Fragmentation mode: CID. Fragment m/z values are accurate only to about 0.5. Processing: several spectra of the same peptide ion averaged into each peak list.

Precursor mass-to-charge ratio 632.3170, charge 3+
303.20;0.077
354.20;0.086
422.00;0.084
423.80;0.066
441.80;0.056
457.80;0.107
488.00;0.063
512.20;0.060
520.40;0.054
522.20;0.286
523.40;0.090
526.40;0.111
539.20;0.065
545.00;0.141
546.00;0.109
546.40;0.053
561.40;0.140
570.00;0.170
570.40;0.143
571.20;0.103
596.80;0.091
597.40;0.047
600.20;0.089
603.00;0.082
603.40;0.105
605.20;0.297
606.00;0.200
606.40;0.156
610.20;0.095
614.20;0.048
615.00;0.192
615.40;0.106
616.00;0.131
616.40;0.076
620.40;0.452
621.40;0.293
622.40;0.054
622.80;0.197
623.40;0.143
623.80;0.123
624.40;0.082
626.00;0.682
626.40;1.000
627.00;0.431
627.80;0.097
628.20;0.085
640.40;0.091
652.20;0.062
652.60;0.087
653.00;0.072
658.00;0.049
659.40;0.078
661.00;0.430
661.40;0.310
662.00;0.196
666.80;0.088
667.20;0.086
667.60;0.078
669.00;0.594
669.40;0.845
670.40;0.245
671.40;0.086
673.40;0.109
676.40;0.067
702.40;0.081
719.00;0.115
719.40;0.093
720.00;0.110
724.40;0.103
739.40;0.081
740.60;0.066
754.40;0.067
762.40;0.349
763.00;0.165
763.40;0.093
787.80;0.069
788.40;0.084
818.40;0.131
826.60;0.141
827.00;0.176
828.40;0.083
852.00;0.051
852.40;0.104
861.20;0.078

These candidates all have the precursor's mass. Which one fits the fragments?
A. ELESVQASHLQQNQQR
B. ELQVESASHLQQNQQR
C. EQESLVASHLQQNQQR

A, sequence ELESVQASHLQQNQQR.

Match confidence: almost certain
Interpreted peaks:
- 303.20: y(2)
- 673.40: y(5)
- 526.40: y(8)^2+
- 570.00: y(9)^2+
- 669.40: y(11)^2+
- 719.00: y(12)^2+
- 762.40: y(13)^2+
- 827.00: y(14)^2+
- 861.20: b(15)^2+
- 354.20: b(3)-H2O
- 739.40: b(7)-H2O
- 626.40: precursor-H2O^3+